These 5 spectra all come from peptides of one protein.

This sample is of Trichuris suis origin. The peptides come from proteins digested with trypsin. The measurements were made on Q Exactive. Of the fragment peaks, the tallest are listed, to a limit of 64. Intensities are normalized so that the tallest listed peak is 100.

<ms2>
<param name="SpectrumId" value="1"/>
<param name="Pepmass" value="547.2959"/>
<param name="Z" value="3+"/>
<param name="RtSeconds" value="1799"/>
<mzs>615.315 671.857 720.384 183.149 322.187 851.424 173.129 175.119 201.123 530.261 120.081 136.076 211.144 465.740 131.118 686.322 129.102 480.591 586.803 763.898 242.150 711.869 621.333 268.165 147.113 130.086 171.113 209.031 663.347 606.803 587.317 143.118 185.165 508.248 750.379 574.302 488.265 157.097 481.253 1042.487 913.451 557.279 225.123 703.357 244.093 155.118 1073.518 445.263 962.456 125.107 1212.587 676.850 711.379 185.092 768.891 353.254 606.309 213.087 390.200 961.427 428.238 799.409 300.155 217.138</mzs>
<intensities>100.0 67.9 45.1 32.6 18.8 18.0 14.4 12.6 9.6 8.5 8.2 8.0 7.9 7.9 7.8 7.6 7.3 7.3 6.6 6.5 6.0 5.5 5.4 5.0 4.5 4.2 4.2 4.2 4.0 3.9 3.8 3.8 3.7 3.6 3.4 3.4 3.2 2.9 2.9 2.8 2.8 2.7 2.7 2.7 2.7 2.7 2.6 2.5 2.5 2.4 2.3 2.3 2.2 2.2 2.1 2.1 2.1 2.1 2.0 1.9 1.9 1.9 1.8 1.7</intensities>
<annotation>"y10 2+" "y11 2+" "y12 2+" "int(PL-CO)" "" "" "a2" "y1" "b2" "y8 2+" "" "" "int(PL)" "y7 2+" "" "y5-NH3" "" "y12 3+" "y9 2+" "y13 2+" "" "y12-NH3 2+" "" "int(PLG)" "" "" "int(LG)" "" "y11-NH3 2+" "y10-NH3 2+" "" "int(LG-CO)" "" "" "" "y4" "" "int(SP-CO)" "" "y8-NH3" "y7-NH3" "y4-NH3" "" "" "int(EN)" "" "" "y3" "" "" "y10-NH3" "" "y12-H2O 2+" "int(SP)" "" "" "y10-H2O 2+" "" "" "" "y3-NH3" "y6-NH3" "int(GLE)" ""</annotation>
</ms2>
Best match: LSPLGLENIEENRR (prob. 0.99)

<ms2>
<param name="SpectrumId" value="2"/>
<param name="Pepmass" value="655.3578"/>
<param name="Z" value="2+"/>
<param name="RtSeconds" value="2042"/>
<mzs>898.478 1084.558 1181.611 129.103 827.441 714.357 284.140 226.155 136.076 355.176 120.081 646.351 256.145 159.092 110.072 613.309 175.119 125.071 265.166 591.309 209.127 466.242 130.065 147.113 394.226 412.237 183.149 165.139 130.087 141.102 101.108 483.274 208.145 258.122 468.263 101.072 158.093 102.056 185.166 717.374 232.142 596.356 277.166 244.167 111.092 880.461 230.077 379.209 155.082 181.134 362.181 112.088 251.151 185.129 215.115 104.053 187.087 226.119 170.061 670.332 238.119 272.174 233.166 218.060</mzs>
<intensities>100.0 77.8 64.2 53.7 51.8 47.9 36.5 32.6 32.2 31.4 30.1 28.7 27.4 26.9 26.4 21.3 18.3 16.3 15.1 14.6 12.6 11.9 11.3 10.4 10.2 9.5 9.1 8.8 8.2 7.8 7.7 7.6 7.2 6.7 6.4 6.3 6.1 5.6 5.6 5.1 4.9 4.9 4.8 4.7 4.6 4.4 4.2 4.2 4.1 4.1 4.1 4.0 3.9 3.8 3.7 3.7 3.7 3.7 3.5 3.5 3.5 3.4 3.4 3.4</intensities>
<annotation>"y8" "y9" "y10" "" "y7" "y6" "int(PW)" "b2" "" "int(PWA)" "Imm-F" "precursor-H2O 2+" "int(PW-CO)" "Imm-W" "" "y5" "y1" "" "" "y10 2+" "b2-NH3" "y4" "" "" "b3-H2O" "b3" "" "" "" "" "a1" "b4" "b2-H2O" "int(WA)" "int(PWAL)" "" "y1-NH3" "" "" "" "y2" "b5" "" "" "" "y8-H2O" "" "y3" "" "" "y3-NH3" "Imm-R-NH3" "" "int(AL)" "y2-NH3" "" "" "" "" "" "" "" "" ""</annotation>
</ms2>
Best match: KPWALTFSFGR (prob. 0.99)

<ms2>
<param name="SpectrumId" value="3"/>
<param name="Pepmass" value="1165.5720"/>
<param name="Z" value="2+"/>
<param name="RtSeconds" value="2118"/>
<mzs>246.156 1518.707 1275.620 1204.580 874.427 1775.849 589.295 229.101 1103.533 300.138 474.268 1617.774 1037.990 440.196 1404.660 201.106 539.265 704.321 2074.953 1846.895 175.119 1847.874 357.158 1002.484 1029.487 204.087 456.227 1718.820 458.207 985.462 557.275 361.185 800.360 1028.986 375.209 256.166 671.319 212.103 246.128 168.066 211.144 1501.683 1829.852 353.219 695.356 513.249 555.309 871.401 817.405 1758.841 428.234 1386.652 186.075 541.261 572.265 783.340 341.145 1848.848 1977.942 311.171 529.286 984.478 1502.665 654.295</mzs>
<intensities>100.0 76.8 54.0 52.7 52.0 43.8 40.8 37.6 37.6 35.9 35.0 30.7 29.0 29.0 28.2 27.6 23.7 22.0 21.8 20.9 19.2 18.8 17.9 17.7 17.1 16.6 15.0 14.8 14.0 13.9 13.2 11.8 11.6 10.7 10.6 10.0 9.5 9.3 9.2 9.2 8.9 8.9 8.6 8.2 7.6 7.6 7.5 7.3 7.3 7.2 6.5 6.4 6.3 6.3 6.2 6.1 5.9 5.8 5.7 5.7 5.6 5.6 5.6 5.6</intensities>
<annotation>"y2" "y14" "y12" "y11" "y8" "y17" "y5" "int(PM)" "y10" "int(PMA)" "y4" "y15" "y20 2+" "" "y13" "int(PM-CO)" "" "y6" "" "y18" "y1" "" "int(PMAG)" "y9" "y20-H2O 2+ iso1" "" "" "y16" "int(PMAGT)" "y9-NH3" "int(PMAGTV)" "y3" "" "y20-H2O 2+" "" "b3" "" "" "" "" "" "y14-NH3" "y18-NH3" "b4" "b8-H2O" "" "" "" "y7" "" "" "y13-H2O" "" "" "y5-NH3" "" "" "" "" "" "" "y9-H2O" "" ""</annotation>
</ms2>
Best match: GVVPMAGTVNEATTQGLDDLDAR (prob. 0.99)

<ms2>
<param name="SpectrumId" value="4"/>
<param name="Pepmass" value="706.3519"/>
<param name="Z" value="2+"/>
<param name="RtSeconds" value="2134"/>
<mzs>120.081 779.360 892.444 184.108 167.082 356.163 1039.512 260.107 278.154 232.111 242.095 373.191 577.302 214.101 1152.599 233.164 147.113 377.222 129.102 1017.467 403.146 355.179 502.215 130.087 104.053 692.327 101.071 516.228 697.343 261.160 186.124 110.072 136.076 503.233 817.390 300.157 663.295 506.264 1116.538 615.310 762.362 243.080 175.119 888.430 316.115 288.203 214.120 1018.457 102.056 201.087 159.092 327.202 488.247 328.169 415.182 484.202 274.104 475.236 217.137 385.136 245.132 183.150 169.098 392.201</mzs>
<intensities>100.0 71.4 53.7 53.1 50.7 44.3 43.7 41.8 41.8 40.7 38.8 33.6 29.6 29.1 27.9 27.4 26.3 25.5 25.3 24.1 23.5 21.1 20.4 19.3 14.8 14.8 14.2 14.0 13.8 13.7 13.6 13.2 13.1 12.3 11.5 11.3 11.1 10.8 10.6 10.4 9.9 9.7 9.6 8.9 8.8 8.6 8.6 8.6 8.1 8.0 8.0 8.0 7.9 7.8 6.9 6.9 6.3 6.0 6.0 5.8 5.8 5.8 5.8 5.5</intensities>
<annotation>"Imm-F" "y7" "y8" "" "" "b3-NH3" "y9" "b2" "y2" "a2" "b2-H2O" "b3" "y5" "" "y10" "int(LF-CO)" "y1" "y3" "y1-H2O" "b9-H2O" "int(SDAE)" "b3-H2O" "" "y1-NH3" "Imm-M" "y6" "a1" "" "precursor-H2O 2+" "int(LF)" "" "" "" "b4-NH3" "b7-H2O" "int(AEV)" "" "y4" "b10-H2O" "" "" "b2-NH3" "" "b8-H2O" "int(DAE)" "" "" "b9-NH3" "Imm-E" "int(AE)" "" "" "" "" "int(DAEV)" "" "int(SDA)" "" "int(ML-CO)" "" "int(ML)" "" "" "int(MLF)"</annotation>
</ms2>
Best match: QMLFLSDAEVMK (prob. 0.99)

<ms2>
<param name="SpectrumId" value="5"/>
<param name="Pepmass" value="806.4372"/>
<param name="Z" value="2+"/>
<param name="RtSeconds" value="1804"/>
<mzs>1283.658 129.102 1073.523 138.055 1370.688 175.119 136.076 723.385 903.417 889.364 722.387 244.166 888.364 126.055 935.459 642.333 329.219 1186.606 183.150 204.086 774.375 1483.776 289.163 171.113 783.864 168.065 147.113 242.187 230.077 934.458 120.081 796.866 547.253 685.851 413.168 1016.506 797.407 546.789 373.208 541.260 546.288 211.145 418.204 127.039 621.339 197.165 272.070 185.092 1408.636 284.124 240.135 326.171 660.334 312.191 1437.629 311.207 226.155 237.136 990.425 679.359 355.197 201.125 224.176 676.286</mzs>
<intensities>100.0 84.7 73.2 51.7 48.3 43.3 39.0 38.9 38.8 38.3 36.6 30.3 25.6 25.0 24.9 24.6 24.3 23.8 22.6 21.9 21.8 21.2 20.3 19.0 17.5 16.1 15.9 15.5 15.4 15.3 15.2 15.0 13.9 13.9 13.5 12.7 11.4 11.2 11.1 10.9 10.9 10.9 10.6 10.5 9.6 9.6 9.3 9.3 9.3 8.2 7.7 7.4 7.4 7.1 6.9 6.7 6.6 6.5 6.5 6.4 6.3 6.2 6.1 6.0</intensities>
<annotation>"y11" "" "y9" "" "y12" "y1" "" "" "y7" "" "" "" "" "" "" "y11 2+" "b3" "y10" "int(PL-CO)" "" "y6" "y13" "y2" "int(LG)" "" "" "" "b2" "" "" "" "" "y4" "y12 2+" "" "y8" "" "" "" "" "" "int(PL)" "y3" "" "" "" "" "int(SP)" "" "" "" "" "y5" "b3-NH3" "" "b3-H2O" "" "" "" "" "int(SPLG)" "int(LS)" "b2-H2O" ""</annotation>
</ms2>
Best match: KLSPLGLENIEENR (prob. 0.99)

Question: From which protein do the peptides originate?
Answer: Fructose-bisphosphate aldolase (M513_00518, A0A085MNM9).

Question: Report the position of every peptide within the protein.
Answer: KLSPLGLENIEENR (73-86), LSPLGLENIEENRR (74-87), QMLFLSDAEVMK (91-102), GVVPMAGTVNEATTQGLDDLDAR (143-165), KPWALTFSFGR (344-354).

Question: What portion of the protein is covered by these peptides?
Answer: Coverage: 61 of 413 residues, 15%.